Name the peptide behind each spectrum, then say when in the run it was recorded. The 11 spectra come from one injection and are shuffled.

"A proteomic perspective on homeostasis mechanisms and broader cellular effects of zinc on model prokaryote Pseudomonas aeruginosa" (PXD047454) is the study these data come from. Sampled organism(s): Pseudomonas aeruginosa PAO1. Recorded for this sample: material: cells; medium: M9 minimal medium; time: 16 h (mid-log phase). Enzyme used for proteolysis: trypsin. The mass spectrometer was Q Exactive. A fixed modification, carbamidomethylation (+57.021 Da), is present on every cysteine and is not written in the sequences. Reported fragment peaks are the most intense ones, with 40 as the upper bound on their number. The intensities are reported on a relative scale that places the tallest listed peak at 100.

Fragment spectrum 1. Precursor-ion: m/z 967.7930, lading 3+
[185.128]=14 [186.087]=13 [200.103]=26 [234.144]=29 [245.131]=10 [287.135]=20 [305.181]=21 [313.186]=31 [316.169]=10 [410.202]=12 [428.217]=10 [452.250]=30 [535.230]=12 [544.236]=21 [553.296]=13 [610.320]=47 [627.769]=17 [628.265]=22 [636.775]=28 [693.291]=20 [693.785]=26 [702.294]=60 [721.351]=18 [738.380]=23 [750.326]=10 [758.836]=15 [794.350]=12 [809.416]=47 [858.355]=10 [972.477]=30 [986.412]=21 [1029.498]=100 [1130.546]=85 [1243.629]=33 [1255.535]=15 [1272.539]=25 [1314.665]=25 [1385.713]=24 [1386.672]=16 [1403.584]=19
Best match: QAIDSDNNQTGQMLAALTGYAQGTFASK
Probability correct: 98%
Ions assigned: 185.128 [int(AI)] | 186.087 [int(GQ)] | 200.103 [b2] | 234.144 [y2] | 245.131 [int(ML)] | 287.135 [int(QTG)] | 305.181 [y3] | 313.186 [b3] | 316.169 [int(MLA)] | 410.202 [b4-H2O] | 428.217 [b4] | 452.250 [y4] | 553.296 [y5] | 610.320 [y6] | 721.351 [y7-NH3] | 738.380 [y7] | 809.416 [y8] | 858.355 [b8] | 972.477 [y9] | 986.412 [b9] | 1029.498 [y10] | 1130.546 [y11] | 1243.629 [y12] | 1272.539 [b12] | 1314.665 [y13] | 1385.713 [y14] | 1403.584 [b13]
RT: 189.8 min

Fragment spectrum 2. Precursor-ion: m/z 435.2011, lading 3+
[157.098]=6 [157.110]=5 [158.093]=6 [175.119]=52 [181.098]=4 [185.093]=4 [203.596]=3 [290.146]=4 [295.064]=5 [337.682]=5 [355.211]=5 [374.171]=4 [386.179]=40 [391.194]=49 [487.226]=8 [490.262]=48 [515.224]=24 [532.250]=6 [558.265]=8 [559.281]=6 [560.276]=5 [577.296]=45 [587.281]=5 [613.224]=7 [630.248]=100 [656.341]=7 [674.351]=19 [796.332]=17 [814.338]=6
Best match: RNDEDPSVTDR
Probability correct: 99%
Ions assigned: 157.098 [int(PS-CO)] | 157.110 [y1-H2O] | 158.093 [y1-NH3] | 175.119 [y1] | 185.093 [int(PS)] | 290.146 [y2] | 337.682 [y6^2] | 374.171 [y3-NH3] | 386.179 [b3] | 391.194 [y3] | 487.226 [a4] | 490.262 [y4] | 515.224 [b4] | 559.281 [y5-H2O] | 560.276 [y5-NH3] | 577.296 [y5] | 613.224 [b5-NH3] | 630.248 [b5] | 656.341 [y6-H2O] | 674.351 [y6] | 796.332 [b7-H2O] | 814.338 [b7]
RT: 22.4 min

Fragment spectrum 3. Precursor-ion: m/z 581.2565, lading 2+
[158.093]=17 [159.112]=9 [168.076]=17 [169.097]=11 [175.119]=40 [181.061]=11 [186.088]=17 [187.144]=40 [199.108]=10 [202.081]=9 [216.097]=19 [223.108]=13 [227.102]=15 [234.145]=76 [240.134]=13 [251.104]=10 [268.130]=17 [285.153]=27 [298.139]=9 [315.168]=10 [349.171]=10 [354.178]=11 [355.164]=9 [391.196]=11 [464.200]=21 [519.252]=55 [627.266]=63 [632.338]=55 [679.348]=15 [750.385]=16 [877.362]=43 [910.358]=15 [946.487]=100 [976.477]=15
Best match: QGVSYYDDSK
Probability correct: 99%
Ions assigned: 158.093 [a2] | 168.076 [b2-H2O] | 186.088 [b2] | 223.108 [int(SY-CO)] | 234.145 [y2] | 251.104 [int(SY)] | 268.130 [b3-NH3] | 285.153 [b3] | 349.171 [y3] | 354.178 [b4-H2O] | 355.164 [b4-NH3] | 464.200 [y4] | 627.266 [y5] | 877.362 [y7] | 910.358 [b8-H2O]
RT: 44.3 min

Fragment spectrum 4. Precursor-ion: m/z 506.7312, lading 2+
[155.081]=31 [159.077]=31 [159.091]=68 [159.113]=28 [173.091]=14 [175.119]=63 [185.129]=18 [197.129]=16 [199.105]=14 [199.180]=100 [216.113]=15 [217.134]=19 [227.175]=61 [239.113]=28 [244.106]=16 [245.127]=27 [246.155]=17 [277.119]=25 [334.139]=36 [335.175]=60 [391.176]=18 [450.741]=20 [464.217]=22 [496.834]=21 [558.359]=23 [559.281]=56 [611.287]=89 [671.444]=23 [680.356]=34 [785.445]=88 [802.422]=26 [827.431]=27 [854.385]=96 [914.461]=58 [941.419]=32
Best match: ASGWFEGMK
Probability correct: 99%
Ions assigned: 159.077 [b2] | 159.091 [imm. W] | 334.139 [int(FEG)] | 335.175 [y3] | 391.176 [int(GWF)] | 464.217 [y4] | 611.287 [y5] | 854.385 [y7] | 941.419 [y8]
RT: 113.4 min

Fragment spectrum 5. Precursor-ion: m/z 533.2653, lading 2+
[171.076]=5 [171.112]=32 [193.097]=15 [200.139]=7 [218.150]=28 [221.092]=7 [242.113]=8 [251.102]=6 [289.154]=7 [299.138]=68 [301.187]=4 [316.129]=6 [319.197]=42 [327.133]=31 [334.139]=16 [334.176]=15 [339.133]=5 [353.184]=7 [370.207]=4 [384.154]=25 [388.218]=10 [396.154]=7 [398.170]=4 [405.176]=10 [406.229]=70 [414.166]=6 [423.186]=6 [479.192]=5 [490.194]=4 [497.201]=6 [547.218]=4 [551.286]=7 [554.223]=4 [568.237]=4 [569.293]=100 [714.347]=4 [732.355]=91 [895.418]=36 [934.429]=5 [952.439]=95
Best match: LGYYYSTAK
Probability correct: 99%
Ions assigned: 171.112 [b2] | 193.097 [int(GY-CO)] | 200.139 [y2-H2O] | 218.150 [y2] | 221.092 [int(GY)] | 251.102 [int(YS)] | 299.138 [int(YY-CO)] | 301.187 [y3-H2O] | 319.197 [y3] | 327.133 [int(YY)] | 334.176 [b3] | 384.154 [int(GYY)] | 388.218 [y4-H2O] | 396.154 [int(YYS-H2O)] | 406.229 [y4] | 414.166 [int(YYS)] | 423.186 [int(YSTA)] | 490.194 [int(YYY)] | 547.218 [int(GYYY)] | 551.286 [y5-H2O] | 569.293 [y5] | 714.347 [y6-H2O] | 732.355 [y6] | 895.418 [y7] | 934.429 [y8-H2O] | 952.439 [y8]
RT: 69.5 min

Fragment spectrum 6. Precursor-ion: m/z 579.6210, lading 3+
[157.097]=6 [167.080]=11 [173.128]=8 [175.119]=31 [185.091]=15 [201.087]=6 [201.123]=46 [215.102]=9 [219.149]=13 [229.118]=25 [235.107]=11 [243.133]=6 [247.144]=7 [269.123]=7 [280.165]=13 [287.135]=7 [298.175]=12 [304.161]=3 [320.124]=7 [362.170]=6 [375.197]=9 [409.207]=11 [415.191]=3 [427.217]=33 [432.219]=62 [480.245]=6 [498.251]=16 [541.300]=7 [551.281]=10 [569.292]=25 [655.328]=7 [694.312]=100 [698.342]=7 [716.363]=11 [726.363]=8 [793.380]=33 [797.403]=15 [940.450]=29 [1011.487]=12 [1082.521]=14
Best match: VEPSLEAAFVDFGAER
Probability correct: 99%
Ions assigned: 157.097 [int(PS-CO)] | 167.080 [int(PS-H2O)] | 175.119 [y1] | 185.091 [int(PS)] | 201.087 [int(EA)] | 201.123 [a2] | 215.102 [int(VD)] | 219.149 [int(FV-CO)] | 229.118 [b2] | 243.133 [int(LE)] | 247.144 [int(FV)] | 287.135 [y2-NH3] | 298.175 [a3] | 304.161 [y2] | 320.124 [int(DFG)] | 362.170 [int(FVD)] | 375.197 [y3] | 415.191 [y4-NH3] | 427.217 [int(EPSL)] | 432.219 [y4] | 498.251 [int(PSLEA)] | 569.292 [int(PSLEAA)] | 655.328 [b6] | 694.312 [y6] | 726.363 [b7] | 793.380 [y7] | 797.403 [b8] | 940.450 [y8] | 1011.487 [y9] | 1082.521 [y10]
RT: 180.1 min

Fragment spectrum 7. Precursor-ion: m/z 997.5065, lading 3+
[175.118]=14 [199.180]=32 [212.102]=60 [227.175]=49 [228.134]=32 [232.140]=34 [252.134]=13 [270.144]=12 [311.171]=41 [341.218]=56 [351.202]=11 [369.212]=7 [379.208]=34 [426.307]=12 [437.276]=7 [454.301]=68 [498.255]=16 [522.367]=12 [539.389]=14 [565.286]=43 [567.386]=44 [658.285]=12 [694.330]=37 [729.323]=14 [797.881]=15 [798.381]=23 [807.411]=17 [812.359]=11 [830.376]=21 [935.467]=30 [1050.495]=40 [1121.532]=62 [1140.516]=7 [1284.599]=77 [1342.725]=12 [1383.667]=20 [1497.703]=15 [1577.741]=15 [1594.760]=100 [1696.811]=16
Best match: IILNLPATVECATPNVYADQIEWFGR
Probability correct: 98%
Ions assigned: 175.118 [y1] | 199.180 [a2] | 212.102 [int(PN)] | 227.175 [b2] | 228.134 [int(LN)] | 232.140 [y2] | 252.134 [int(PAT-H2O)] | 270.144 [int(PAT)] | 311.171 [int(PNV)] | 341.218 [int(ILN)] | 369.212 [int(PATV)] | 379.208 [y3] | 426.307 [a4] | 437.276 [b4-NH3] | 454.301 [b4] | 498.255 [int(PATVE)] | 539.389 [a5] | 565.286 [y4] | 567.386 [b5] | 658.285 [int(PATVEC)] | 694.330 [y5] | 797.881 [y13^2] | 798.381 [y13^2 isotope] | 807.411 [y6] | 935.467 [y7] | 1050.495 [y8] | 1121.532 [y9] | 1284.599 [y10] | 1383.667 [y11] | 1497.703 [y12] | 1577.741 [y13-NH3] | 1594.760 [y13]
RT: 195.7 min

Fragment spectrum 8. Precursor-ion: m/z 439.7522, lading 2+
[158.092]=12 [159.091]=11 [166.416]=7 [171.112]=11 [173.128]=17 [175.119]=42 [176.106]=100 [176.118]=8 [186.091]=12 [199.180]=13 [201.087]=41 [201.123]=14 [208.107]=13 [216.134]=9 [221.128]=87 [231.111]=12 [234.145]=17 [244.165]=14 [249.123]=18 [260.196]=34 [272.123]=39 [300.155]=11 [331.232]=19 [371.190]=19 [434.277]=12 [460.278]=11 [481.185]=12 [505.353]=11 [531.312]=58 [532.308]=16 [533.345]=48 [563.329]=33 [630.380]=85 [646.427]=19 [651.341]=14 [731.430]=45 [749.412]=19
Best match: FTVAEALK
Probability correct: 99%
Ions assigned: 221.128 [a2] | 231.111 [b2-H2O] | 249.123 [b2] | 260.196 [y2] | 272.123 [int(AEA)] | 300.155 [int(VAE)] | 331.232 [y3] | 371.190 [int(VAEA)] | 460.278 [y4] | 531.312 [y5] | 630.380 [y6] | 731.430 [y7]
RT: 96.9 min

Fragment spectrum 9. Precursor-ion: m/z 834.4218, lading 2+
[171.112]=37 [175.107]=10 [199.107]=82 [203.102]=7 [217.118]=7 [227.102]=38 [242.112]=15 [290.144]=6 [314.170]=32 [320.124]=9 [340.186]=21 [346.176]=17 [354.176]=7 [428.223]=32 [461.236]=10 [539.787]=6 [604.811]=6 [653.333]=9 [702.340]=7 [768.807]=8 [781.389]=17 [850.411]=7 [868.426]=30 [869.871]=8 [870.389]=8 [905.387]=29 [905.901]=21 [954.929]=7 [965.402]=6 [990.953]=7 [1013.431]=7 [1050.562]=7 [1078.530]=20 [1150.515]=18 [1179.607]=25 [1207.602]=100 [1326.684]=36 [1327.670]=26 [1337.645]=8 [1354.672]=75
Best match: RAAEPQQSPIEFPTP
Probability correct: 99%
Ions assigned: 199.107 [y2-H2O] | 217.118 [y2] | 227.102 [int(EP)] | 314.170 [y3] | 340.186 [int(PIE)] | 346.176 [int(FPT)] | 354.176 [int(PQQ)] | 428.223 [b4] | 461.236 [y4] | 539.787 [b10^2] | 653.333 [b6] | 781.389 [b7] | 850.411 [b8-H2O] | 868.426 [b8] | 1179.607 [a11] | 1207.602 [b11] | 1326.684 [a12] | 1337.645 [b12-NH3] | 1354.672 [b12]
RT: 123.3 min

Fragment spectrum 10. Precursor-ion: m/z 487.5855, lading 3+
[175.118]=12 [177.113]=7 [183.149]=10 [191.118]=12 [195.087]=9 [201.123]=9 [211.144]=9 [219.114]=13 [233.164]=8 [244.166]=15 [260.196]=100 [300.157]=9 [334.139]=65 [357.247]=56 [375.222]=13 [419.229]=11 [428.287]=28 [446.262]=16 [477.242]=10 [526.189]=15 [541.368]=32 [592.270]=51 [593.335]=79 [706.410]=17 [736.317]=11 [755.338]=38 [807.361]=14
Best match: KNYADYLFADLK
Probability correct: 99%
Ions assigned: 191.118 [int(FA-CO)] | 219.114 [int(FA)] | 260.196 [y2] | 300.157 [int(ADL)] | 334.139 [int(FAD)] | 375.222 [y3] | 446.262 [y4] | 477.242 [b4] | 592.270 [b5] | 593.335 [y5] | 706.410 [y6] | 755.338 [b6]
RT: 157.8 min

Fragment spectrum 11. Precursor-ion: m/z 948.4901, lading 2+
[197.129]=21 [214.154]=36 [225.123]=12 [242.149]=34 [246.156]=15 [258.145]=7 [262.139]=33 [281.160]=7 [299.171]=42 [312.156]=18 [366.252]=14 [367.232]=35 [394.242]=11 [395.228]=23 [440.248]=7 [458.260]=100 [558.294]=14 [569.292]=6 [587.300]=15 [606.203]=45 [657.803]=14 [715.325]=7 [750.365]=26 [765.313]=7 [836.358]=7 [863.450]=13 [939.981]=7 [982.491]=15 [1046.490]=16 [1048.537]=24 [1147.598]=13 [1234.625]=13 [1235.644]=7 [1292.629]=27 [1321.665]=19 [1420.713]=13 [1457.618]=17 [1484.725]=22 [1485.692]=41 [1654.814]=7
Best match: QLGIYSSVGQLYEPVDK
Probability correct: 99%
Ions assigned: 197.129 [int(PV)] | 214.154 [a2] | 225.123 [b2-NH3] | 242.149 [b2] | 262.139 [y2] | 281.160 [b3-H2O] | 299.171 [b3] | 312.156 [int(PVD)] | 394.242 [b4-H2O] | 395.228 [b4-NH3] | 440.248 [y4-H2O] | 458.260 [y4] | 558.294 [b5-NH3] | 569.292 [y5-H2O] | 587.300 [y5] | 750.365 [y6] | 863.450 [y7] | 939.981 [precursor-NH3^2] | 1048.537 [y9] | 1147.598 [y10] | 1234.625 [y11] | 1321.665 [y12] | 1420.713 [b13-H2O] | 1484.725 [y13] | 1654.814 [y15]
RT: 144.8 min